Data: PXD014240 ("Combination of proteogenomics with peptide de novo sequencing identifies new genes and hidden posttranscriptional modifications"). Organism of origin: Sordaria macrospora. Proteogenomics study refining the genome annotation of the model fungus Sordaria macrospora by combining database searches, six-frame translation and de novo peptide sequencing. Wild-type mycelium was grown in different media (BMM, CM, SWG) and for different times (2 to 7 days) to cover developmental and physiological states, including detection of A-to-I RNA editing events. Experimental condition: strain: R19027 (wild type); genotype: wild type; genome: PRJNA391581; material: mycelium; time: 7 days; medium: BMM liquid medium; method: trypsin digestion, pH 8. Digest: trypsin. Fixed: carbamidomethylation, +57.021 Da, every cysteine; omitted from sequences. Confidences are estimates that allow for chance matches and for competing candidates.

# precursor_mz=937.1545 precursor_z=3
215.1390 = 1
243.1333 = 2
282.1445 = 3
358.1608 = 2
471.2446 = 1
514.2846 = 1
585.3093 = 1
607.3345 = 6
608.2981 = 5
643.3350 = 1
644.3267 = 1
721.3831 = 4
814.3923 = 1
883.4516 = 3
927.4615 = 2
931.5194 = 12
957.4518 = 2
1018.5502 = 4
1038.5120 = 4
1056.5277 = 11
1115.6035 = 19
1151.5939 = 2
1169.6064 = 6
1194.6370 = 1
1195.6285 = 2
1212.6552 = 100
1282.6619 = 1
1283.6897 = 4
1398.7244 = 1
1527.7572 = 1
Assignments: 608.2981 = y(6) | 721.3831 = y(7) +I | 931.5194 = y(9) +PI | 1018.5502 = y(10) +S | 1115.6035 = y(11) +P | 1212.6552 = y(12) +P | 1283.6897 = y(13) +A | 1398.7244 = y(14) +D | 1527.7572 = y(15) +E | 243.1333 = b(2) +LE | 514.2846 = b(5) +TGL | 643.3350 = b(6) +E | 957.4518 = b(9) +ADQ | 1056.5277 = b(10) +V | 1169.6064 = b(11) +L | 1194.6370 = y(12)-H2O | 1195.6285 = y(12)-NH3 | 1038.5120 = b(10)-H2O | 1151.5939 = b(11)-H2O | 215.1390 = a(2) | 282.1445 = PPS internal | 358.1608 = IED internal | 471.2446 = LIED internal
Best match: LETGLEADQVLIEDAPPSPIIGSTTSR, probability 99%
Modified residues: none | Cleavages seen: 15 of 26 | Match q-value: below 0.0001 | Taxon: Sordaria macrospora | Neutral mass: 2808.442 Da | Residues whose order the peaks leave open: L1-E2, T3-L5, A7-Q9, P19-I20, G22-R27